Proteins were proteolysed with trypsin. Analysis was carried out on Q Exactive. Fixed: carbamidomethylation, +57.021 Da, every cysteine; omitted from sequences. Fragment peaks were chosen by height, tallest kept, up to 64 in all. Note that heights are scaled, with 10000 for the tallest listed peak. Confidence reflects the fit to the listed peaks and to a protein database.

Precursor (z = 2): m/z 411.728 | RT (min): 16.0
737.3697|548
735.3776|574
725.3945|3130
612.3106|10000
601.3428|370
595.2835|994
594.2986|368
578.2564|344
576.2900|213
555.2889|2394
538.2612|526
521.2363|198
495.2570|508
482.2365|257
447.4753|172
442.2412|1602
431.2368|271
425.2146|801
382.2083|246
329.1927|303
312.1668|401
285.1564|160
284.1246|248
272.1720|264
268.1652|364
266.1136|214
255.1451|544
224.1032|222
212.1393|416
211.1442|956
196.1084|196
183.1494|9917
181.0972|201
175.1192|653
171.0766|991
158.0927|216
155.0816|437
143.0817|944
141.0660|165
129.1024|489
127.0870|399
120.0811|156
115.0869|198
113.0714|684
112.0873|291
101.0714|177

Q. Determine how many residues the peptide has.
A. Peptide length = 8 residues.

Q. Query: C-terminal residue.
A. Residue: arginine (R).

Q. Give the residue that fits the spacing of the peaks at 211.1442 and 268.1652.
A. That is a gap of 57.0210, so it matches glycine (G) (residue mass 57.0215).

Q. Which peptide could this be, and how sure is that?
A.
- PIGPEGPR | very strong, 99%

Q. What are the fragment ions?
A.
immonium R-NH3	112.09
GP-CO internal	127.09
GP internal	155.08
y1-NH3	158.09
y1	175.12
a2	183.15
b2	211.14
y2-NH3	255.15
GPE-H2O internal	266.11
b3	268.17
y2	272.17
GPE internal	284.12
y3-NH3	312.17
y3	329.19
y5-NH3	538.26
y5	555.29
y6-H2O	594.30
y6-NH3	595.28
y6	612.31
y7	725.39

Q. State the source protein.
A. Collagen alpha-1(XXI) chain (COL21A1, F6S2J9), residues 793 to 800.